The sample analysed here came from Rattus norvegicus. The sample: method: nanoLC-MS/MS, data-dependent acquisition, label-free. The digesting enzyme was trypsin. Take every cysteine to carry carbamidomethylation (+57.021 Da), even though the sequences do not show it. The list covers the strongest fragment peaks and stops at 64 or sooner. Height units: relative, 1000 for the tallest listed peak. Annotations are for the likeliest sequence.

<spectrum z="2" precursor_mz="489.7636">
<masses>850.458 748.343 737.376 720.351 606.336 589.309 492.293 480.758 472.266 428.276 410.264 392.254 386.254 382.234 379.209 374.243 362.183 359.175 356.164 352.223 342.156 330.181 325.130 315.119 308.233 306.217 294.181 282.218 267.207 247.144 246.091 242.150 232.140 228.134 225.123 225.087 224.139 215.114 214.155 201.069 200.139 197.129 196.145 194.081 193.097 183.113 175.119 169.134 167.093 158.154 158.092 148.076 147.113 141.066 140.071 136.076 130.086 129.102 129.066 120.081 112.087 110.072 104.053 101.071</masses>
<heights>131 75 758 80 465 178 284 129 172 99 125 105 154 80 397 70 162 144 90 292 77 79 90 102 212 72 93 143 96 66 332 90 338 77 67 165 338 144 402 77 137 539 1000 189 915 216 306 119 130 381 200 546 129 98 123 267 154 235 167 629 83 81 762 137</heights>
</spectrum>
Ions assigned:
a1: 101.071
immonium M: 104.053
immonium R-NH3: 112.087
immonium F: 120.081
y1-NH3: 158.092
y1: 175.119
NL-CO internal: 200.139
a2: 214.155
y2-NH3: 215.114
b2-H2O: 224.139
b2-NH3: 225.123
NL internal: 228.134
y2: 232.140
b2: 242.150
MN internal: 246.091
b3-NH3: 356.164
LMN internal: 359.175
y3-NH3: 362.183
y3: 379.209
prec-H2O^2: 480.758
y4: 492.293
y5-NH3: 589.309
y5: 606.336
y6-NH3: 720.351
y6: 737.376
y7: 850.458
Best match: QLMNLFGR
Chance of being right: 99%
Modified residues: none
Chemical formula: C43H71N13O11S
Explained intensity: 47%
Protein: Alpha-2u globulin (Mup5, Q9JJI2)
Organism: Rattus norvegicus
Cleavage: one end was not made by the enzyme
Residues the ladder does not order: none